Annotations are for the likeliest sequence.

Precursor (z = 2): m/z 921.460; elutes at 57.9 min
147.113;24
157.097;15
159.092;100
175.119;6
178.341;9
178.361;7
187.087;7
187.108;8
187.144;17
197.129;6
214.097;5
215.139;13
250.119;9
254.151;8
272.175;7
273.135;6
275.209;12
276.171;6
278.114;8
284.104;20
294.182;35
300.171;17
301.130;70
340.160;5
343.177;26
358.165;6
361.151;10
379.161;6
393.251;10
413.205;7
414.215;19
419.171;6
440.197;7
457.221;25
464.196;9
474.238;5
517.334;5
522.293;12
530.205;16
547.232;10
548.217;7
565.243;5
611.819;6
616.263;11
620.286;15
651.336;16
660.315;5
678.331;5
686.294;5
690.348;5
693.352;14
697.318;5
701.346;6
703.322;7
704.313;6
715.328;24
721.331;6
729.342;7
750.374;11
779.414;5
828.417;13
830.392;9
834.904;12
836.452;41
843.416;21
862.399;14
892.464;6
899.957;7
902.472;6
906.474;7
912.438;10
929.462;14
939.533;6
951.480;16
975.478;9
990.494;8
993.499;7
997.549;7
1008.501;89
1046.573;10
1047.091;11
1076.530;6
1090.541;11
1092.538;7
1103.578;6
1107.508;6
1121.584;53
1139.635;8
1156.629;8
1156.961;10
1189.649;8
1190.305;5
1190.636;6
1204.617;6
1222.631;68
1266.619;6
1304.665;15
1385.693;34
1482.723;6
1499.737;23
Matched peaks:
y1: 147.113
y2: 294.182
y3: 393.251
y4: 522.293
y5: 651.336
y7: 836.452
y8: 951.480
y9: 1008.501
y10: 1121.584
y11: 1222.631
y11++: 611.819
y12: 1385.693
y12++: 693.352
y13: 1499.737
y13++: 750.374
y14++: 843.416
b1: 157.097
b2: 343.177
b3: 457.221
b4: 620.286
b5: 721.331
y2-H2O: 276.171
y9-H2O: 990.494
y10-H2O: 1103.578
y11-H2O: 1204.617
y13-NH3: 1482.723
y14-NH3++: 834.904
b3-NH3: 440.197
b5-H2O: 703.322
TL-CO internal: 187.144
TL-H2O internal: 197.129
TL internal: 215.139
NY-CO internal: 250.119
WN-CO internal: 273.135
NY internal: 278.114
WN internal: 301.130
NYT-H2O internal: 361.151
NYT internal: 379.161
WNY internal: 464.196
WNYT internal: 565.243
W immonium: 159.092
Proposed peptide: [Carbamyl]-IWNYTLGDGKEEVFK
Estimated confidence: strong, 85%
Theoretical neutral mass: 1840.8996 Da
Explained intensity: 63%
Residues whose order the peaks leave open: G9-K10

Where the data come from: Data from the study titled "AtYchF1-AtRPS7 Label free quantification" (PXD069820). Taxon: Arabidopsis thaliana. The sample: material: whole seedlings; time: 11 days old. The enzyme used for digestion was trypsin. Instrument used: Orbitrap Fusion Lumos. Fragmentation used: HCD.